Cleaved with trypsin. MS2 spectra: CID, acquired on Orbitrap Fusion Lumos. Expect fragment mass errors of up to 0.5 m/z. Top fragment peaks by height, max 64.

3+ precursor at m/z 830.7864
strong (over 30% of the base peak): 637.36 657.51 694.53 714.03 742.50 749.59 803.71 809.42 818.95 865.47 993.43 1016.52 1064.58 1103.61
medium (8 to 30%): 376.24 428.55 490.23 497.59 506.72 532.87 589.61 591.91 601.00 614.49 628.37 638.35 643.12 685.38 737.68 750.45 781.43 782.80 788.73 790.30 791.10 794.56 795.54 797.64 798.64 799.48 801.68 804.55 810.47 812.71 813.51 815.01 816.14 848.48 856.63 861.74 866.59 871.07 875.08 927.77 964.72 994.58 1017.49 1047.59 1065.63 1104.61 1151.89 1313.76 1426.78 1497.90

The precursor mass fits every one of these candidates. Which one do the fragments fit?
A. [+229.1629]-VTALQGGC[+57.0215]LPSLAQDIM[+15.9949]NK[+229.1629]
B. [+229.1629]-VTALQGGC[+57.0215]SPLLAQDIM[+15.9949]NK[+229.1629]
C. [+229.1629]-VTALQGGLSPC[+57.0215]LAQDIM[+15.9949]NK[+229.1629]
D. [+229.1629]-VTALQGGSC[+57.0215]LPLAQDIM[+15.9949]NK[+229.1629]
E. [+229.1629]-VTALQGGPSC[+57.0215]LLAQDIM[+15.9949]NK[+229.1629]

Option B.

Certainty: very strong
Identified fragments: 376.24 is y1; 490.23 is y2; 532.87 is y7++; 591.91 is b10-H2O++; 601.00 is b10++; 614.49 is b4; 637.36 is y3; 638.35 is y3 iso1; 657.51 is b11++; 694.53 is y10++; 714.03 is b12++; 742.50 is b5; 749.59 is b13++; 750.45 is y4; 781.43 is b6-H2O; 848.48 is y5-NH3; 856.63 is b7; 865.47 is y5; 866.59 is y5 iso1; 871.07 is b15++; 875.08 is y14++; 927.77 is b16++; 993.43 is y6; 994.58 is y6 iso1; 1016.52 is b8; 1017.49 is b8 iso1; 1047.59 is y7-NH3; 1064.58 is y7; 1065.63 is y7 iso1; 1103.61 is b9; 1104.61 is b9 iso1; 1313.76 is b11; 1426.78 is b12; 1497.90 is b13